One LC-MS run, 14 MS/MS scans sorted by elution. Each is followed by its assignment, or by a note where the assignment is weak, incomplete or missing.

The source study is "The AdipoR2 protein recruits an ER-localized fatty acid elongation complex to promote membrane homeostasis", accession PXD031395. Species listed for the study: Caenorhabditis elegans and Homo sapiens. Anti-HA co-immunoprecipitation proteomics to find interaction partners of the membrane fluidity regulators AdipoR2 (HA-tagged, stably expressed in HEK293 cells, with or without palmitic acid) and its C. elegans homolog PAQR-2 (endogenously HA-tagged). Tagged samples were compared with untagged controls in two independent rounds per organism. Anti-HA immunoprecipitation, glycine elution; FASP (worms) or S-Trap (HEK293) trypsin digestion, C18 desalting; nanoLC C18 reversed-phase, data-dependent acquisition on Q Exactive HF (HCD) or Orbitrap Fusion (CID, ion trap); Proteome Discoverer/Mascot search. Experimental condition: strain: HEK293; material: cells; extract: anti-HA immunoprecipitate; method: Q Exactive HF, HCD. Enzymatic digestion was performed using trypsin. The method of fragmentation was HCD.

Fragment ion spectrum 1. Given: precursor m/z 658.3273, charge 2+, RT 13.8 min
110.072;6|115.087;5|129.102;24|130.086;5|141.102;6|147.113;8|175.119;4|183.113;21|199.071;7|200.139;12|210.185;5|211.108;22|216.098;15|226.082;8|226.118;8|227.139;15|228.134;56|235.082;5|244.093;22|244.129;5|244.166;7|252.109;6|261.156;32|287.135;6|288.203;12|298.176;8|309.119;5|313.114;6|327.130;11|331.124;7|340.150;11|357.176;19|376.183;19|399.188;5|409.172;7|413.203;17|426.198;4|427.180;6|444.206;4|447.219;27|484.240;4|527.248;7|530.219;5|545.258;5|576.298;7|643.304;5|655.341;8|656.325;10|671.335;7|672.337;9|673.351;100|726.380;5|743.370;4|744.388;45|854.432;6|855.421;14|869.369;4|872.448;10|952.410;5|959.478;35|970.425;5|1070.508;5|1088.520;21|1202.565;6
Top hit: no confident match

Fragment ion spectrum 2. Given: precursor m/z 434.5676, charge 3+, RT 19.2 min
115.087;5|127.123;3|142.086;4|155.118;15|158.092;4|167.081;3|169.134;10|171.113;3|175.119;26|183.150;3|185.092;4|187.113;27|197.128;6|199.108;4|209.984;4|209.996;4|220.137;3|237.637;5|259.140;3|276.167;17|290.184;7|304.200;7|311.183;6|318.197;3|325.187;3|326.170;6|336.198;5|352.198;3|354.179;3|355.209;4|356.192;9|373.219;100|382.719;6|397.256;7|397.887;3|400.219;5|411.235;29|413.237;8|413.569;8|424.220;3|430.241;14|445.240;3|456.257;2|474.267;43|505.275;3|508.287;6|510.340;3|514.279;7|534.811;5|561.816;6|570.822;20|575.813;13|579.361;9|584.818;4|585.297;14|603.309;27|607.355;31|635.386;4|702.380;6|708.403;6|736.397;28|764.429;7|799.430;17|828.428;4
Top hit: SPKSR(me)EETPTR
Match confidence: about even, 50%
Also possible: SPKSRE(me)ETPTR - less likely, 25%; SPK(me)SREETPTR - less likely, 10%
What each peak is, assuming the first:
  373.219 y3
  474.267 y4
  603.309 y5
  187.113 y3 2+
  175.119 y1
  276.167 y2
  585.297 y5-H2O
  356.192 y3-NH3
  237.637 y4 2+
  400.219 b4
  199.108 internal TP
  185.092 b2
  355.209 y3-H2O
  828.428 b7
  158.092 y1-NH3
  259.140 y2-NH3
  171.113 internal TP-CO
  167.081 b2-H2O
  456.257 y4-H2O

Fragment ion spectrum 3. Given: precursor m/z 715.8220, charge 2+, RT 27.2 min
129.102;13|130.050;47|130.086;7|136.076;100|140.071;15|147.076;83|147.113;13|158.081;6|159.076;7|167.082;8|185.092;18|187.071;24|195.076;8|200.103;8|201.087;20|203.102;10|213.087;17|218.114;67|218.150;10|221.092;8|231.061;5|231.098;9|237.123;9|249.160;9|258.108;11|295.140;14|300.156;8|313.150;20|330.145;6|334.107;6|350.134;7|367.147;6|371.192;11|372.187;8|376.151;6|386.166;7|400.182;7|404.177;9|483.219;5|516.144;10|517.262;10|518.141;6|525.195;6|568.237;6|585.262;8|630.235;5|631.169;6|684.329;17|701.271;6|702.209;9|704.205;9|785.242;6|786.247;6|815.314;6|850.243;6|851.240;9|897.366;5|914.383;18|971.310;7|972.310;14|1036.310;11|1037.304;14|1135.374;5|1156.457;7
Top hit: DDPSQSANVLGEAQ
Match confidence: almost certain, 99%
Also possible: n/a
Error: -1.9 ppm | Bond coverage: 8 of 13 | Order taken from the database: P3-S6, G11-E12
What each peak is:
  147.076 y1
  218.114 y2
  130.050 y1-NH3
  201.087 y2-NH3
  313.150 internal PSQ
  914.383 b9
  295.140 internal PSQ-H2O
  371.192 internal LGEA
  258.108 internal GEA
  517.262 y5
  404.177 y4
  300.156 internal LGE
  585.262 internal PSQSAN
  200.103 y2-H2O
  372.187 internal SANV
  400.182 internal PSQS
  386.166 y4-H2O
  815.314 b8
  525.195 b5-H2O
  701.271 b7
  630.235 b6
  897.366 b9-NH3
  231.061 b2

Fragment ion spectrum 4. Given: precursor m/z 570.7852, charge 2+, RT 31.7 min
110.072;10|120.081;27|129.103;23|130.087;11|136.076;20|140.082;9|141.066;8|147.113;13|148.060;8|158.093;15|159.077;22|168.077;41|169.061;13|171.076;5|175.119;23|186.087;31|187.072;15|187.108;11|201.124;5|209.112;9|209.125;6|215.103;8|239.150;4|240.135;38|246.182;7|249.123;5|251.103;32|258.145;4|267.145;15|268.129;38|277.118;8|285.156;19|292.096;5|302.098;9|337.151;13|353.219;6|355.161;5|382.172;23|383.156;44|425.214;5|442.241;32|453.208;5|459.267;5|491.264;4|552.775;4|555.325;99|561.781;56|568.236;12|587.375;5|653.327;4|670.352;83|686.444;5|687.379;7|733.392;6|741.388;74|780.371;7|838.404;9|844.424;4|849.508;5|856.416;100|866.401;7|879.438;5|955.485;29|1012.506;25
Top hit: no confident match

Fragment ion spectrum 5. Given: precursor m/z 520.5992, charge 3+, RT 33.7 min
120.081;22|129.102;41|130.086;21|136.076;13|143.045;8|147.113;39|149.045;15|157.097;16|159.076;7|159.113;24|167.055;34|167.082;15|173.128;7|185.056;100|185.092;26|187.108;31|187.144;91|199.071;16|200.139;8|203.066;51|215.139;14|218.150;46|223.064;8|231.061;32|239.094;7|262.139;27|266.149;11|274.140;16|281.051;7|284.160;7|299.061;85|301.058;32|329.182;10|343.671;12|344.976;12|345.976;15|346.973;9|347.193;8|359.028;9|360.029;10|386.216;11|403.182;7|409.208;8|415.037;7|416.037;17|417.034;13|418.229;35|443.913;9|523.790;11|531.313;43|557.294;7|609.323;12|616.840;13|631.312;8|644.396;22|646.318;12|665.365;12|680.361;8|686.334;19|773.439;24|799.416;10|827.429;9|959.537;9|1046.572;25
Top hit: DDPSVSK(cm)EILAEAK
Match confidence: more likely than not, 75%
Also possible: n/a
What each peak is:
  203.066 a2
  218.150 y2
  531.313 y5
  129.102 y1-H2O
  147.113 y1
  418.229 y4
  231.061 b2
  1046.572 y9
  773.439 y7
  644.396 y6
  130.086 y1-NH3
  686.334 internal PSVSK(cm)E
  274.140 internal SVS
  616.840 y11 2+
  665.365 y12 2+
  523.790 y9 2+
  266.149 internal PSV-H2O
  329.182 y3-H2O
  443.913 y12 3+
  959.537 y8
  200.139 y2-H2O
  347.193 y3
  284.160 internal PSV
  403.182 internal SK(cm)E
  557.294 internal PSVSK(cm)

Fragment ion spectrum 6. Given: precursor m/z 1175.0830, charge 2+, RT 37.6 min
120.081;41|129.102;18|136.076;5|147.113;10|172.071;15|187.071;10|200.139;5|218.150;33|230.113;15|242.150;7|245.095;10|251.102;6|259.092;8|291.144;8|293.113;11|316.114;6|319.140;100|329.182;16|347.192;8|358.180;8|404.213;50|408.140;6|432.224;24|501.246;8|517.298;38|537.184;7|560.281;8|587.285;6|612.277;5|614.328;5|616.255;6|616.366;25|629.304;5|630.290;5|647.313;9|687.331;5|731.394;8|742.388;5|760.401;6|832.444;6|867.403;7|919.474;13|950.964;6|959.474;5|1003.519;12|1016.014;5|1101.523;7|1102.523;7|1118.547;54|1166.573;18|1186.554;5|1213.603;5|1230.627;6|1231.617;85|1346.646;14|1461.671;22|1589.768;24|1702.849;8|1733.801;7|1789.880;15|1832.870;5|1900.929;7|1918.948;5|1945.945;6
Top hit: NGFIQSLKDDPSQSTN(deam)VLGEAK
Match confidence: almost certain, 99%
Also possible: n/a
Error: +0.8 ppm | Bond coverage: 18 of 21 | Order taken from the database: N1-G2, P11-Q13
What each peak is:
  319.140 b3
  1231.617 y12
  1118.547 b10
  404.213 y4
  120.081 imm. F
  517.298 y5
  218.150 y2
  616.366 y6
  1589.768 y15
  432.224 b4
  1461.671 y14
  129.102 y1-H2O
  1166.573 precursor-NH3 2+
  329.182 y3-H2O
  172.071 b2
  1789.880 y17
  1346.646 y13
  919.474 y9
  1003.519 b9
  187.071 internal GE
  147.113 y1
  647.313 b6
  560.281 b5
  347.192 y3
  731.394 y7
  1702.849 y16
  291.144 a3
  1102.523 b10-NH3 isotope
  1900.929 y18-NH3
  1101.523 b10-NH3
  867.403 b16 2+
  1733.801 b16
  242.150 internal IQ
  616.255 internal PSQSTN(deam)
  950.964 y18-NH3 2+
  832.444 y8
  760.401 b7
  1945.945 b18
  629.304 b6-H2O
  959.474 y18 2+
  630.290 b6-NH3
  742.388 b7-H2O
  1832.870 b17
  1016.014 y19 2+
  200.139 y2-H2O
  1213.603 y12-H2O

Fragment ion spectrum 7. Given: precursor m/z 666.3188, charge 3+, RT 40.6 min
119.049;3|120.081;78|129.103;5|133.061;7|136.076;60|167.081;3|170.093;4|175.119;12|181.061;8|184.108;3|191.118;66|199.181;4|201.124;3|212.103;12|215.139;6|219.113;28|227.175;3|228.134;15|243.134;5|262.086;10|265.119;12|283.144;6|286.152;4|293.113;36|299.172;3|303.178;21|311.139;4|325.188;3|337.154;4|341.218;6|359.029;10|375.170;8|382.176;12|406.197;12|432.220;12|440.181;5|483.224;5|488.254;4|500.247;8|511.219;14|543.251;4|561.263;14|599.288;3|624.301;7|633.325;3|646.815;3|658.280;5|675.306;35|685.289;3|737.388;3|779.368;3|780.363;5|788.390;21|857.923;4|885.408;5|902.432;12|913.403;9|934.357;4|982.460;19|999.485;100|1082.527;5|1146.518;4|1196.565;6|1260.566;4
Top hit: AFYEILNM(ox)PNLNEEQR
Match confidence: almost certain, 99%
Also possible: n/a
Error: -0.7 ppm | Bond coverage: 14 of 15 | Order taken from the database: A1-F2
What each peak is:
  999.485 y8
  120.081 imm. F
  191.118 a2
  136.076 imm. Y
  293.113 internal YE
  675.306 y5
  219.113 b2
  788.390 y6
  303.178 y2
  982.460 y8-NH3
  228.134 internal LN
  561.263 y4
  511.219 b4
  212.103 internal PN
  902.432 y7
  265.119 internal YE-CO
  175.119 y1
  406.197 internal YEI
  382.176 b3
  432.220 y3
  262.086 internal NM(ox)
  375.170 internal LNM(ox)
  500.247 y8 2+
  624.301 b5
  215.139 internal EI-CO
  283.144 internal FY-CO
  341.218 internal ILN
  1196.565 y10-CH4SO
  440.181 internal FYE
  658.280 y5-NH3
  243.134 internal EI
  885.408 y7-NH3
  483.224 a4
  1082.527 y9-CH4SO
  1260.566 y10
  199.181 internal IL-CO
  488.254 internal ILNM(ox)
  1146.518 y9
  543.251 y4-H2O
  286.152 y2-NH3
  311.139 internal FY
  325.188 internal PNL
  227.175 internal IL
  184.108 internal PN-CO
  737.388 b6

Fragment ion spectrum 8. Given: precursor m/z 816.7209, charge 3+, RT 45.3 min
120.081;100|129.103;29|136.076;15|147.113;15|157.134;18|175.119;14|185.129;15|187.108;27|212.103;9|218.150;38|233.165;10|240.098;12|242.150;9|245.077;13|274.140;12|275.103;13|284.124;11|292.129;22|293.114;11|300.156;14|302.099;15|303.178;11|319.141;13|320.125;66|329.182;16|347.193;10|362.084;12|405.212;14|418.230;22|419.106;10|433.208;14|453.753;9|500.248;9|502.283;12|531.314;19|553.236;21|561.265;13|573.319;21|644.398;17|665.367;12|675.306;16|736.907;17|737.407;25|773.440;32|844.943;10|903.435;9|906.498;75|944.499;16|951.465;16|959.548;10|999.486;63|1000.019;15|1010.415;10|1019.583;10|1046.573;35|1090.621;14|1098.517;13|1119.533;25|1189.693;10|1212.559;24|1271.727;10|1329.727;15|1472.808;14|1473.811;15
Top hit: ALDEGAGPC(mmts)DPGEVALPHVAPMVR via the M+1 peak
Match confidence: highly likely, 90%
Also possible: n/a
Bond coverage: 10 of 23 | Order taken from the database: A1-L2, E4-D10, P11-E13, P17-V19, P21-V23
What each peak is:
  906.498 y8
  737.407 y14 2+ isotope
  573.319 y5
  157.134 a2
  736.907 y14 2+
  185.129 b2
  1473.811 y14 isotope
  300.156 b3
  1090.621 y10
  175.119 y1
  1472.808 y14
  502.283 y4
  1019.583 y9
  1189.693 y11
  453.753 y8 2+

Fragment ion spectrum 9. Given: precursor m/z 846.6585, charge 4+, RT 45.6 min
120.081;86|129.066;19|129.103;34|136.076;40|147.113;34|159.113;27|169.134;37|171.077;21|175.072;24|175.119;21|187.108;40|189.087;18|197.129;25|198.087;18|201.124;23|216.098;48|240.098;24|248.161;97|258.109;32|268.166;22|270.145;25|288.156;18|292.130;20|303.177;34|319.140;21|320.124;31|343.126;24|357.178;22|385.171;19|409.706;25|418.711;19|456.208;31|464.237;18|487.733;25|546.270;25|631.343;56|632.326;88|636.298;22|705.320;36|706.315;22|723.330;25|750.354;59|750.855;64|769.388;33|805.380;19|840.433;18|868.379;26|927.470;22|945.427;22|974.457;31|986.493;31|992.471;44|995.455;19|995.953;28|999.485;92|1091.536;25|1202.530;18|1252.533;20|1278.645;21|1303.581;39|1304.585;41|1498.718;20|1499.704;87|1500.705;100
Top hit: QSSGLYSLSSVVSVTSSSQPVTC(mmts)NVAHPATN(deam)TK
Match confidence: highly likely, 90%
Also possible: n/a
Error: +0.8 ppm | Bond coverage: 12 of 32 | Order taken from the database: Q1-S2, S3-Y6, L8-V14, T15-Q19, P20-V21, C23-A26, P28-A29, T30-N31
What each peak is:
  1500.705 y14 isotope
  248.161 y2
  632.326 y6
  1499.704 y14
  750.855 y14 2+ isotope
  750.354 y14 2+
  216.098 b2
  992.471 b10-H2O
  1304.585 y12 isotope
  187.108 internal SV
  136.076 imm. Y
  1303.581 y12
  169.134 internal PV-CO
  705.320 b7-H2O
  129.103 y1-H2O
  147.113 y1
  769.388 y7
  456.208 b5-NH3
  995.953 y19 2+ isotope
  159.113 internal SV-CO
  270.145 internal PAT
  723.330 b7
  197.129 internal PV
  1091.536 b11-H2O
  343.126 b4-NH3
  175.072 internal SS
  201.124 internal SL
  636.298 b6
  171.077 internal TS-H2O
  995.455 y19 2+
  805.380 y15-H2O 2+
  385.171 internal PATN(deam)
  464.237 y4
  189.087 internal TS
  288.156 internal SLS
  1202.530 y11
  198.087 b2-H2O

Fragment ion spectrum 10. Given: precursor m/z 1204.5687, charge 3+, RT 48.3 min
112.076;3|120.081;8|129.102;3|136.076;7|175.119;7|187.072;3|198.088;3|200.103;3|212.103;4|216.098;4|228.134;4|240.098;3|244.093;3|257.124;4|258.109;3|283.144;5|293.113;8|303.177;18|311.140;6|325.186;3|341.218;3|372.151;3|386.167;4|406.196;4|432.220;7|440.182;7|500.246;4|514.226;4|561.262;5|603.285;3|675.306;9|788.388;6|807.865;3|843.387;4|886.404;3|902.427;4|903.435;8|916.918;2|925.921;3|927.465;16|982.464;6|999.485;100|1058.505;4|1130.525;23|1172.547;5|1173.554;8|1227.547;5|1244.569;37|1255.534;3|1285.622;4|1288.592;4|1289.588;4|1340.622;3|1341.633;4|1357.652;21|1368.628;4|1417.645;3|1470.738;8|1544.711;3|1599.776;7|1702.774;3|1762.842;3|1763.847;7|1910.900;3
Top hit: ADAQQNKFNK(fo)DQQSAFYEILNMPNLNEEQR
Match confidence: highly likely, 90%
Also possible: n/a
Error: +2.7 ppm | Bond coverage: 23 of 29 | Order taken from the database: A1-D2, N6-F8, N9-K10, S14-A15
What each peak is:
  999.485 y8
  1244.569 y10
  1130.525 y9
  1357.652 y11
  303.177 y2
  675.306 y5
  1470.738 y12
  903.435 b8
  1173.554 b10
  120.081 imm. F
  293.113 internal YE
  1599.776 y13
  136.076 imm. Y
  1763.847 y14 isotope
  440.182 internal FYE
  175.119 y1
  432.220 y3
  788.388 y6
  982.464 y8-NH3
  311.140 internal FY
  1227.547 y10-NH3
  561.262 y4
  283.144 internal FY-CO
  257.124 internal QQ
  902.427 y7
  514.226 b5
  228.134 internal LN
  500.246 y8 2+
  1289.588 y21-NH3 2+
  1288.592 b11
  386.167 b4
  1341.633 y11-NH3 isotope
  843.387 b15-NH3 2+
  406.196 internal YEI
  212.103 internal PN
  216.098 internal QS
  244.093 internal DQ
  1340.622 y11-NH3
  1762.842 y14
  886.404 b8-NH3
  240.098 b3-H2O
  341.218 internal ILN
  807.865 b14-NH3 2+
  200.103 internal AQ
  258.109 b3
  187.072 b2
  1702.774 b15
  372.151 internal DQQ
  198.088 internal QS-H2O
  1544.711 b13
  325.186 internal PNL
  916.918 b16-NH3 2+

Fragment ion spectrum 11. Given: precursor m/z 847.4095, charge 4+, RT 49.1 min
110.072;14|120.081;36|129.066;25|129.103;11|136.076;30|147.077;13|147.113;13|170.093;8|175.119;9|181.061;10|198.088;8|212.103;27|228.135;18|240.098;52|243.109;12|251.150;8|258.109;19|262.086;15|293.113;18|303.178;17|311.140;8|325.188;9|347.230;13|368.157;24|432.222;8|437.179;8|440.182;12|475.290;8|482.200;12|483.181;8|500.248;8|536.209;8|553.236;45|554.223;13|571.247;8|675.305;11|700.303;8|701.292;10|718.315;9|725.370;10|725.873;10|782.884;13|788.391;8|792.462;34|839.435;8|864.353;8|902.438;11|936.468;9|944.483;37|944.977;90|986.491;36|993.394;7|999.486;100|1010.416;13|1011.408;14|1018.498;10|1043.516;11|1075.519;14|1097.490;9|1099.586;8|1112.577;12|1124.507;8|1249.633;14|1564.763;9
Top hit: EQQNAFYEILNM(ox)PNLNEEQRN(deam)GFIQSLK via the M+2 peak
Match confidence: highly likely, 85%
Also possible: n/a
Bond coverage: 10 of 27 | Order taken from the database: E1-Q2, Q3-A5, Y7-E8, I9-M12, P13-N16, E17-N21, G22-I24, S26-L27
What each peak is:
  944.977 y16 2+ isotope
  240.098 b2-H2O
  553.236 b5-H2O
  944.483 y16 2+
  120.081 imm. F
  792.462 y7
  136.076 imm. Y
  368.157 b3-H2O
  258.109 b2
  147.113 y1
  554.223 b5-NH3
  1010.416 b8
  347.230 y3
  440.182 internal FYE
  482.200 b4-H2O
  129.103 y1-H2O
  725.873 y12 2+ isotope
  701.292 b6-NH3
  725.370 y12 2+
  718.315 b6
  325.188 internal PNL
  475.290 y4
  483.181 b4-NH3
  864.353 b7-NH3
  571.247 b5
  700.303 b6-H2O
  993.394 b8-NH3

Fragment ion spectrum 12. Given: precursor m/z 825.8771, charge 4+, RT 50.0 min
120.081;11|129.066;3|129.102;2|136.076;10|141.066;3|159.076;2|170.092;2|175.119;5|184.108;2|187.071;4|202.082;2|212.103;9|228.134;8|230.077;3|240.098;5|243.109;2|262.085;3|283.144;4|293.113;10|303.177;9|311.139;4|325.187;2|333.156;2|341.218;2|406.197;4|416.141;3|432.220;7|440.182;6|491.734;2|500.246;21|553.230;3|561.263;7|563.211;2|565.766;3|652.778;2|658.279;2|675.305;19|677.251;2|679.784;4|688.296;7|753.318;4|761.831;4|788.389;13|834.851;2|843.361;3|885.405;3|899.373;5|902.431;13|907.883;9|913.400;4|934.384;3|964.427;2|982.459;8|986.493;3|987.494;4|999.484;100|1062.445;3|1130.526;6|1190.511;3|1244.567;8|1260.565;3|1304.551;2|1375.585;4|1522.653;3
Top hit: ADNN(deam)FNKEQQNAFYEILNM(ox)PNLNEEQR
Match confidence: about even, 50%
Also possible: ADN(deam)NFNKEQQNAFYEILNM(ox)PNLNEEQR - about even, 45%
What each peak is, assuming the first:
  999.484 y8
  500.246 y8 2+
  675.305 y5
  902.431 y7
  788.389 y6
  120.081 imm. F
  293.113 internal YE
  136.076 imm. Y
  212.103 internal PN
  303.177 y2
  907.883 b15 2+
  982.459 y8-NH3
  228.134 internal LN
  688.296 b12 2+
  561.263 y4
  432.220 y3
  440.182 internal FYE
  175.119 y1
  899.373 b15-NH3 2+
  761.831 b13 2+
  753.318 b13-NH3 2+
  311.139 internal FY
  187.071 b2
  406.197 internal YEI
  679.784 b12-NH3 2+
  1375.585 b12
  283.144 internal FY-CO
  1522.653 b13
  1062.445 b9
  1190.511 b10
  230.077 internal DN
  843.361 b14 2+
  416.141 b4
  885.405 y7-NH3
  1260.565 y10
  934.384 b8
  262.085 internal NM(ox)
  964.427 b16 2+
  159.076 a2
  491.734 y8-NH3 2+
  652.778 b11 2+
  658.279 y5-NH3
  341.218 internal ILN
  325.187 internal PNL
  333.156 internal NAF
  1304.551 b11
  184.108 internal PN-CO
  834.851 b14-NH3 2+
  563.211 b5
  243.109 internal QN
  202.082 internal DN-CO
  677.251 b6

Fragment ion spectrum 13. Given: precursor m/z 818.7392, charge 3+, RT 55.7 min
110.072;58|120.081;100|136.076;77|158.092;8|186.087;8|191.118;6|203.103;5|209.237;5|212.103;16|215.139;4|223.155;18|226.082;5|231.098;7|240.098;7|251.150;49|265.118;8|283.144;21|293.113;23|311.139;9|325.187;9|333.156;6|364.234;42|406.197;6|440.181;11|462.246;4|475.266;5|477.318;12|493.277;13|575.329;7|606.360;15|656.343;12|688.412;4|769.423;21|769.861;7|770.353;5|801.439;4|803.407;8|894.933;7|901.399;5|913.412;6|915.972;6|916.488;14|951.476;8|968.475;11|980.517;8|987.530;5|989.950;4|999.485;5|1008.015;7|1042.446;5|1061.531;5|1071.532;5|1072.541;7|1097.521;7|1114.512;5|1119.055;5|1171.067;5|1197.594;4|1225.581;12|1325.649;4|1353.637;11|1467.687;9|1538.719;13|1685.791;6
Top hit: unassigned

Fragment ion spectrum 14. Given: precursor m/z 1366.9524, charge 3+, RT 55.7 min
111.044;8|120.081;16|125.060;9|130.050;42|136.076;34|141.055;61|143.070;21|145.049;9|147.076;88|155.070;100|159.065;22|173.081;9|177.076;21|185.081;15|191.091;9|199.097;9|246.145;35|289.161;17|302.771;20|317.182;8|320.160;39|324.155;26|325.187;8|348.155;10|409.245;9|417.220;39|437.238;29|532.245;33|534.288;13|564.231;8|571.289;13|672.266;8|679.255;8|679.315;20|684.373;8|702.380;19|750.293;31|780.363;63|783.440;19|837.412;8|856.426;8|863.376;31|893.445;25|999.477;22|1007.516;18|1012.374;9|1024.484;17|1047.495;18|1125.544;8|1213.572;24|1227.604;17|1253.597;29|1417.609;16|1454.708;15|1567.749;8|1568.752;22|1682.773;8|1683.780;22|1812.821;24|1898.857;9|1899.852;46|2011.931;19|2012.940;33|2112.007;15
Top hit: ADDTFEALC(mmts)IEPFSSPPELPDVMKPQDSGSSANEQAVQ via the M+3 peak
Match confidence: about even, 60%
Also possible: n/a
What each peak is:
  147.076 y1
  130.050 y1-NH3
  246.145 y2
  750.293 b7
  863.376 b8
  437.238 internal PPEL
  324.155 internal PPE
  1417.609 y14
  120.081 imm. F
  571.289 internal PDVMK
  534.288 internal PPELP
  348.155 internal FEA
  1012.374 b9
  317.182 y3
  679.255 b6